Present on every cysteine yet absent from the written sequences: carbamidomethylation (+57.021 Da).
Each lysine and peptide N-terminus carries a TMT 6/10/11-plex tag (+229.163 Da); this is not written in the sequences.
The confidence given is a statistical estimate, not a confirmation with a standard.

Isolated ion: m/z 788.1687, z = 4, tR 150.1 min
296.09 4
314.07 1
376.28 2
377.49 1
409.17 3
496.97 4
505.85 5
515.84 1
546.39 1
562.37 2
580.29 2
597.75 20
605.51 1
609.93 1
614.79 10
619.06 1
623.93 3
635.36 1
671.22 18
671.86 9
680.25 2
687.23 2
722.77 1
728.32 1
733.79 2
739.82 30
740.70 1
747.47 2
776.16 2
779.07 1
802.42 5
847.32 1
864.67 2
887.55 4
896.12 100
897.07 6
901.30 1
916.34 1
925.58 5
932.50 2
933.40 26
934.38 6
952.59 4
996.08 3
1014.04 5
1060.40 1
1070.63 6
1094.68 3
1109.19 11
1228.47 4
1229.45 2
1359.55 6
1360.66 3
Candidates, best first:
1) AVASEDMPESLPEAEQLLQQHAGIK 0.99
PTMs: only the fixed ones
Elemental formula: C131[13C]8H227N33[15N]2O45S
Calculated mass: 3148.6480 Da
Error: -0.7 ppm
Share of listed intensity explained: 72%
Bond coverage: 8 of 24
Protein's organism: Homo sapiens
Neutral mass: 3148.646 Da
Order not shown by the fragments: A1-D6, P8-E9, P12-L17, Q19-I24
Identified fragments:
ion	m/z
y1	376.28
y7^2+	505.85
y14^3+	597.75
b10-18^2+	614.79
y18^3+	739.82
b6	802.42
y14^2+	896.12
b7	933.40
b7 13C	934.38
y15^2+	952.59
y16^2+	996.08
b17^2+	1014.04
b18^2+	1070.63
y18^2+	1109.19
b10-18	1228.47
b10-18 13C	1229.45
b11	1359.55
b11 13C	1360.66

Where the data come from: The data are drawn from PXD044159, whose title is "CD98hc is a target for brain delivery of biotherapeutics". Sample source (organism): Homo sapiens. The study engineers an Fc-based transport vehicle binding CD98hc (SLC3A2) to carry antibodies across the blood-brain barrier, and characterises its kinetics and biodistribution in knock-in mice and cynomolgus monkeys. These runs are TMT-multiplexed proteomics of isolated brain vessels (capillaries), likely used to profile membrane transporter targets such as CD98hc at the blood-brain barrier. The runs are two TMT sets, each split into 8 high-pH fractions. Proteolysis: trypsin. Note that the data were acquired on Orbitrap Fusion with CID fragmentation. Fragment m/z values are accurate only to about 0.5.